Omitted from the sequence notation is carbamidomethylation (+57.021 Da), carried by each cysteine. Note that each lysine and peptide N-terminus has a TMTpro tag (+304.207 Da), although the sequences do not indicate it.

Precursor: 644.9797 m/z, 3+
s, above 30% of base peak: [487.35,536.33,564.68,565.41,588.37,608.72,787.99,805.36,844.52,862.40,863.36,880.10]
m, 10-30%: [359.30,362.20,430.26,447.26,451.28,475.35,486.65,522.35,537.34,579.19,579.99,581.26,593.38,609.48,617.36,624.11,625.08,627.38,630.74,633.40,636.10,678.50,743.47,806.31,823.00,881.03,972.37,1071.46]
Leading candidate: FSSACDVGGCTGALAR - 0.90
PTMs: only the fixed ones
Calculated mass: 1931.9154 Da
Precursor error: +1.0 ppm
Explained intensity: 49%
Source protein: Probable bifunctional dTTP/UTP pyrophosphatase/methyltransferase protein (ASMTL, O95671)
Species: Homo sapiens
Neutral mass: 1931.917 Da
Order not fixed by the main ion series: F1-D6
Explained peaks: 359.30 (y3 +LAR), 430.26 (y4 +A), 487.35 (y5 +G), 588.37 (y6 +T), 805.36 (y8 +GC), 862.40 (y9 +G), 972.37 (b6), 1071.46 (b7 +V), 564.68 (b8++ +G), 593.38 (b9++ +G), 787.99 (b13++), 844.52 (b14++ +L), 880.10 (b15++ +A), 743.47 (b12-H2O++), 806.31 (y8 isotope), 863.36 (y9 isotope)

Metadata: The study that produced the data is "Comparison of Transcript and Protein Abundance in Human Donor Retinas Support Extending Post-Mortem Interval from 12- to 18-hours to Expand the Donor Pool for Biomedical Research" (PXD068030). The sample originates from Homo sapiens. Sample conditions: material: retina (macular punch inferior to fovea); mixed in multiplex: post-mortem interval 12 h and 18 h, 7 donors; fraction: high pH fraction 22% acetonitrile. Proteins were subjected to digestion with trypsin. Instrument: Orbitrap Eclipse, CID. Low-resolution MS/MS; allow 0.5 m/z on fragment masses.